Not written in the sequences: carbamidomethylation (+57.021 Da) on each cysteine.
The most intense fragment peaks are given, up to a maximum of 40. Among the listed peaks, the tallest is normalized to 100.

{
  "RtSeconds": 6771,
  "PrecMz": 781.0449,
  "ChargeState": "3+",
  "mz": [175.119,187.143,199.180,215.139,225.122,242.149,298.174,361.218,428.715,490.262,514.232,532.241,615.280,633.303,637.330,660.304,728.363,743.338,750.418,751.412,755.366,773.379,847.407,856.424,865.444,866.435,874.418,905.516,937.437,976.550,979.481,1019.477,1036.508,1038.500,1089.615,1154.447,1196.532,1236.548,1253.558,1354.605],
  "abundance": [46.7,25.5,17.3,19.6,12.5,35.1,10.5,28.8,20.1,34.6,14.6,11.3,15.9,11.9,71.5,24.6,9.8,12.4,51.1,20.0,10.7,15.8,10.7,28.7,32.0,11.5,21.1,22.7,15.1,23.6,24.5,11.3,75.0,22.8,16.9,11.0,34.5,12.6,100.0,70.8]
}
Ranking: {"IQTADMITITGCGNDLFESVR": "almost certain, 99%"}
Modified residues: only the fixed ones
Formula: C98H161N27O35S2
Explained intensity: 72%
Bonds covered: 14 of 20
Source protein: Lysophospholipase (BATR1942_20770, A0ABN3ZIE5)
Annotated peaks:
175.119	y1
187.143	internal-IT-CO
215.139	internal-IT
225.122	b2-NH3
242.149	b2
361.218	y3
490.262	y4
637.330	y5
660.304	b6
750.418	y6
755.366	b7-H2O
773.379	b7
856.424	b8-H2O
865.444	y7
979.481	y8
1019.477	y9-NH3
1036.508	y9
1196.532	y10
1236.548	y11-NH3
1253.558	y11
1354.605	y12

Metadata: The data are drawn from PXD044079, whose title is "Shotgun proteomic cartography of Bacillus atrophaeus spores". Sample from Bacillus atrophaeus ATCC 9372. Sample conditions: strain: ATCC 9372; material: spores; extract: SDS-PAGE single band, trypsin digest. The proteins underwent trypsin digestion. The mass spectrometer was Q Exactive HF.